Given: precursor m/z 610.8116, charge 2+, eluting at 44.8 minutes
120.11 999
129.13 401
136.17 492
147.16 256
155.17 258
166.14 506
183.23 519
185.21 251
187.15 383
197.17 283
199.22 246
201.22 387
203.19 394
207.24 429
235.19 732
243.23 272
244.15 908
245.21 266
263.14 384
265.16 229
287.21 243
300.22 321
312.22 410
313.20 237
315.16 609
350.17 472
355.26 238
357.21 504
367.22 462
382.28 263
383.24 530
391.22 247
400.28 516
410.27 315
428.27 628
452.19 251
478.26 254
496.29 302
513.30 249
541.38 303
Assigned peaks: 120.11: imm. F, 129.13: b2, 185.21: y2-H2O, 203.19: y2, 287.21: a4, 315.16: b4, 410.27: b5-H2O, 428.27: b5, 513.30: a6, 541.38: b6
Putative peptide: AGGELISFDQLA (prob. 0.85)
Mods: none
Precursor error: +0.1 ppm
Explained intensity: 28%
Bond coverage: 5 of 11
From protein: Large ribosomal subunit protein eL18 (102654426, A0A7M7GSV9)
Organism: Apis mellifera
Peptide ends: one end was not made by the enzyme
Stretches of unproven order: A1-G2, G3-E4, S7-Q10, L11-A12

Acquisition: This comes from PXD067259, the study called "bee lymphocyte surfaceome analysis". The sample was taken from Apis mellifera. Experimental condition: material: hemocytes; extract: cell-surface tryptic shaving peptides. Cleaved with trypsin. The measurements used Orbitrap Exploris 240 as the mass spectrometer and HCD for fragmentation. Fragment tolerance: 0.5 m/z.